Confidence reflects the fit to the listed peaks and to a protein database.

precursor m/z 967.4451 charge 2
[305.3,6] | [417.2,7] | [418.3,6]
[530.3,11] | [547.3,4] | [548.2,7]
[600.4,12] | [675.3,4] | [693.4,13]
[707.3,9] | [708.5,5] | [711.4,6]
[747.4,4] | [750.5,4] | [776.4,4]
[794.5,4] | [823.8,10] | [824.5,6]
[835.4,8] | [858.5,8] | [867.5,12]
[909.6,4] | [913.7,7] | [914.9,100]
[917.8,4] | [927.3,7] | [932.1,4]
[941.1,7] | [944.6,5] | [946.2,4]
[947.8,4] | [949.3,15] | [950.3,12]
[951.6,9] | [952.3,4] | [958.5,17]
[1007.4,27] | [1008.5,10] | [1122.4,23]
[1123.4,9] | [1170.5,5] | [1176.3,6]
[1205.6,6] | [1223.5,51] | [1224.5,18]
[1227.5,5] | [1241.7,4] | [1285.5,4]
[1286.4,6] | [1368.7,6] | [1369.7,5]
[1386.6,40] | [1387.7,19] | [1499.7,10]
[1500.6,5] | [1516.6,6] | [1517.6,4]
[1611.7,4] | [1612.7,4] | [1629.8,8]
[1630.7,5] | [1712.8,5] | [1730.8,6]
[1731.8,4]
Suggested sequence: SLSFLYTDGDQC[+57.0215]ELTGK
Estimated confidence: 99%
Molecular formula: C83H128N20O31S; Matched intensity: 75%; Order taken from the database: S1-L2, G9-D10, G16-K17
Interpreted peaks: y3 at 305.3, b4-H2O at 417.2, b5-H2O or y5-NH3 at 530.3, y5 at 547.3, b5 at 548.2, b6-H2O at 693.4, y6 at 707.3, y6 isotope at 708.5, b6 at 711.4, y13²⁺ at 750.5, b7-H2O at 794.5, y14²⁺ at 823.8, y7 at 835.4, y15²⁺ at 867.5, b8-H2O at 909.6, y16-H2O²⁺ at 914.9, b8 at 927.3, p-H2O²⁺ at 958.5, y9 at 1007.4, y9 isotope at 1008.5, y10 at 1122.4, y10 isotope at 1123.4, y11-H2O at 1205.6, y11 at 1223.5, y11 isotope at 1224.5, b11 at 1227.5, y12-H2O at 1368.7, y12-H2O isotope at 1369.7, y12 at 1386.6, y13 at 1499.7, y13 isotope at 1500.6, b13 at 1516.6, b13 isotope at 1517.6, b14-H2O at 1611.7, b14 at 1629.8, b14 isotope at 1630.7, b15-H2O at 1712.8, b15 at 1730.8, b15 isotope at 1731.8

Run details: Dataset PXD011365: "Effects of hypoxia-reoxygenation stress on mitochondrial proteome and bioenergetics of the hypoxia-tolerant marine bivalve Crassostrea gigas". The origin of the sample is Magallana gigas. Sample details: material: gill mitochondria; extract: phosphoprotein-enriched mitochondrial proteins. The protease used was trypsin. The fragment scans are low resolution (about ±0.5 m/z).